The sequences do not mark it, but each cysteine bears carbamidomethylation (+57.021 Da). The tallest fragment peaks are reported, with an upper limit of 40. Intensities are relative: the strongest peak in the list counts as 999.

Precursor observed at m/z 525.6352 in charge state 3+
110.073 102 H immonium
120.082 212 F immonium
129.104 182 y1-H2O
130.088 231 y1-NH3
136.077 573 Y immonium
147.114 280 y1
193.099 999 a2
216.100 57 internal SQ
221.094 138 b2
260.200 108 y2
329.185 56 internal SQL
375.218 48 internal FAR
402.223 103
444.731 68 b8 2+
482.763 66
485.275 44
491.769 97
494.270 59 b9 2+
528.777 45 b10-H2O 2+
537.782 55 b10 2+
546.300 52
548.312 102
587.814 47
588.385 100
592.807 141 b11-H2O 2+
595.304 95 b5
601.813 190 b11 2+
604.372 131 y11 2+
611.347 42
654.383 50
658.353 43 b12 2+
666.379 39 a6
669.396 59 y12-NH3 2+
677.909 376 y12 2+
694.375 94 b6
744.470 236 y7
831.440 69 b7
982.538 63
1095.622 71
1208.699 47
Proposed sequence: GYFARVHGVSQLIK
Certainty: 0.99
Also possible: nothing close
Chemical formula: C73H115N21O18; Error: +6.9 ppm; From protein: Leucine carboxyl methyltransferase 1 (LCMT1, Q9UIC8); Position in protein: 69-82; Residues whose order the peaks leave open: G1-Y2, A4-R5

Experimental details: Species: Homo sapiens. Digestion of the proteins employed trypsin. The fragmentation method was HCD.